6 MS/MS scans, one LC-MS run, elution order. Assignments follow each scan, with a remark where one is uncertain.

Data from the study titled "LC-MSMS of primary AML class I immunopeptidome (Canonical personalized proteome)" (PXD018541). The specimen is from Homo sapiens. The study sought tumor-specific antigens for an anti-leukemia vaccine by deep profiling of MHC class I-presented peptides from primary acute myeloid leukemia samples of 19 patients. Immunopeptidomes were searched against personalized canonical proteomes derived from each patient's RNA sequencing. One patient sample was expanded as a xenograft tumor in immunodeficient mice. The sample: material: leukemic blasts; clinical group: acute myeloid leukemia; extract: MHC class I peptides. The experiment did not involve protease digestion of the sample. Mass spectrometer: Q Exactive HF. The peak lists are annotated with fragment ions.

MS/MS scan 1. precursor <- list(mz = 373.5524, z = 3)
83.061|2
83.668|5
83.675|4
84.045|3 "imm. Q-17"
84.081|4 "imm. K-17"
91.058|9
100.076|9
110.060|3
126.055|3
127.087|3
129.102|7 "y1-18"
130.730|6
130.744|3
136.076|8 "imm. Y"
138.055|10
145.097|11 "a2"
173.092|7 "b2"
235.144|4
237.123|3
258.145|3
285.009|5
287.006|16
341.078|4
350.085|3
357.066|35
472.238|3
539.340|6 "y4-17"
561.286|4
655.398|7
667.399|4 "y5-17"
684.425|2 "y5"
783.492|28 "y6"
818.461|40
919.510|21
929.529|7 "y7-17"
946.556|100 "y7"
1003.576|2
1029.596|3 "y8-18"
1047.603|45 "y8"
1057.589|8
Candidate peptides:
#1 ATYVQPRRK, 0.95

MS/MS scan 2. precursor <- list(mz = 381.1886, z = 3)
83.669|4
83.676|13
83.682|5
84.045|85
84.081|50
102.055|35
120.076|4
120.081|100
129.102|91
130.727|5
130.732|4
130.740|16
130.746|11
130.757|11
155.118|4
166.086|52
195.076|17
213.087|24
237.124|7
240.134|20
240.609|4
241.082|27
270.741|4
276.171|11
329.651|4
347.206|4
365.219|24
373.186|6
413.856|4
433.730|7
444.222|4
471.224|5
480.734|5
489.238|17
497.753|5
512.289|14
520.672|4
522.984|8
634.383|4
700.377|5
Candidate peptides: not identified

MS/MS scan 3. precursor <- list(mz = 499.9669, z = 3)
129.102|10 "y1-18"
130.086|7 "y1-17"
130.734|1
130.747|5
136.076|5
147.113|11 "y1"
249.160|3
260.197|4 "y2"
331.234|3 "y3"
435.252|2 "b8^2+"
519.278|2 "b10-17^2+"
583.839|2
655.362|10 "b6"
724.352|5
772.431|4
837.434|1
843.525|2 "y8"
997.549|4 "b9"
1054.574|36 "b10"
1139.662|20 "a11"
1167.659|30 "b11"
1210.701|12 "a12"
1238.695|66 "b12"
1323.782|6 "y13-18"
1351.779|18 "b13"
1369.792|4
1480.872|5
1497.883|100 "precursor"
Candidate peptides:
#1 RVRAGDTLQGIALK, 0.98

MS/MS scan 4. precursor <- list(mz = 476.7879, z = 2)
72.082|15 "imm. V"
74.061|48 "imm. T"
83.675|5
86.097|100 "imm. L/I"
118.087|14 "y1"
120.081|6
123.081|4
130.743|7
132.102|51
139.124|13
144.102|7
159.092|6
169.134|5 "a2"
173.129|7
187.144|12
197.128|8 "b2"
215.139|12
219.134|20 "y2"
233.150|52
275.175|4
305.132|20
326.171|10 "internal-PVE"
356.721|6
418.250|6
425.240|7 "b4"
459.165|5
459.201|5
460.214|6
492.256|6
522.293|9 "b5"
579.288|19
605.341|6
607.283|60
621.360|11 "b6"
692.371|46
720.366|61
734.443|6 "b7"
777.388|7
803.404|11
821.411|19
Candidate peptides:
#1 VPVEPVLTV, 0.95

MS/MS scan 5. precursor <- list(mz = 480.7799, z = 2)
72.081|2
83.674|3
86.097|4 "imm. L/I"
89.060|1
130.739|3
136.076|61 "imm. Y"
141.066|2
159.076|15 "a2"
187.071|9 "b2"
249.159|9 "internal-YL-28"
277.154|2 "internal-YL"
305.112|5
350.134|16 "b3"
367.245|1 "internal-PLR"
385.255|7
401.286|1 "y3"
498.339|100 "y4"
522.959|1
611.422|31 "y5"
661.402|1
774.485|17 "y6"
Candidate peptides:
#1 DAYLPLRL, 0.99

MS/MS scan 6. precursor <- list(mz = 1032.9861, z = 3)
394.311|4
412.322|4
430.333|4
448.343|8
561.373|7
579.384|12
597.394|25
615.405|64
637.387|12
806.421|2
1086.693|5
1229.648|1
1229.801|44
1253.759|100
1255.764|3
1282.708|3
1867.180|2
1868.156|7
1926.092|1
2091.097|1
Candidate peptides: unassigned